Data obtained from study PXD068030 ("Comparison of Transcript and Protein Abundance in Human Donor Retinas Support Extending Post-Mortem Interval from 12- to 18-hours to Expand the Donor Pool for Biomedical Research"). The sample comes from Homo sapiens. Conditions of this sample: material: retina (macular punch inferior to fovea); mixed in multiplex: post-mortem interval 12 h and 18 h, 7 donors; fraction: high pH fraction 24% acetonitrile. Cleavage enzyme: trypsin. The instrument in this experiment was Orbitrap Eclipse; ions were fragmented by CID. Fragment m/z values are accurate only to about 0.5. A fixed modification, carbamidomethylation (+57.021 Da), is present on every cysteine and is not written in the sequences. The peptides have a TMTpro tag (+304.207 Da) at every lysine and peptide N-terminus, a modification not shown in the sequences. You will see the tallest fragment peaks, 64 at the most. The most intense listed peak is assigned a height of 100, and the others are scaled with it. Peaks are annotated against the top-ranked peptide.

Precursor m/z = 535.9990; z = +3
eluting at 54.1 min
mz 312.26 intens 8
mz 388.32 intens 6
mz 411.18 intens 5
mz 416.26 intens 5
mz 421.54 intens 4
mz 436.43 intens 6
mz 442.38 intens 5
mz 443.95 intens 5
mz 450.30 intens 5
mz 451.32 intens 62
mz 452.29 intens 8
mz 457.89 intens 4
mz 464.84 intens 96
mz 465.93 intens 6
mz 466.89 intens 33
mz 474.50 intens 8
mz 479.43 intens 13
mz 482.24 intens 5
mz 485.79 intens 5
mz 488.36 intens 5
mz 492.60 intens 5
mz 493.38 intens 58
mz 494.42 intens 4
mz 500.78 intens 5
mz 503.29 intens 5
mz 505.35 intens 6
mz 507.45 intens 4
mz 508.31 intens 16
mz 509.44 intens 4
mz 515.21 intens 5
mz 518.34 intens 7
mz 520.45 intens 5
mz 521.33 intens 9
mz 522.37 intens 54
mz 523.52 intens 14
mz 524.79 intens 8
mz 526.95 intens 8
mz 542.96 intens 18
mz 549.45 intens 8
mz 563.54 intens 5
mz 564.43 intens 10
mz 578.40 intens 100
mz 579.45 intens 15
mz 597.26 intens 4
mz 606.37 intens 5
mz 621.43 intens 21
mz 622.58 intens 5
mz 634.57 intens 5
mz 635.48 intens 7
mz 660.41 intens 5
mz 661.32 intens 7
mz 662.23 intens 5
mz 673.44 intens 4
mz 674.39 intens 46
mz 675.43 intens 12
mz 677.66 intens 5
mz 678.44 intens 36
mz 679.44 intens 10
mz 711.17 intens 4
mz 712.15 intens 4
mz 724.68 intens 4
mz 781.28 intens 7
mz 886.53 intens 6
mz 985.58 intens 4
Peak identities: 451.32 y1 +K, 522.37 y2 +A, 621.43 y3 +V, 466.89 y6^2+ +PDV, 674.39 b4, 886.53 b6 +PD, 985.58 b7 +V, 493.38 b7^2+, 542.96 b8^2+ +V, 578.40 b9^2+ +A, 452.29 y1 13C, 622.58 y3 13C, 675.43 b4 13C
Best hit: GQALPDVVAK, probability 0.99
Mods: only the fixed ones
Monoisotopic mass: 1604.9747 Da
Intensity explained: 49%
Bond coverage: 5 of 9
From protein: Cytosolic 10-formyltetrahydrofolate dehydrogenase (ALDH1L1, O75891)
Position in protein: 63-72
Neutral mass: 1604.975 Da
Order taken from the database: G1-L4, P5-D6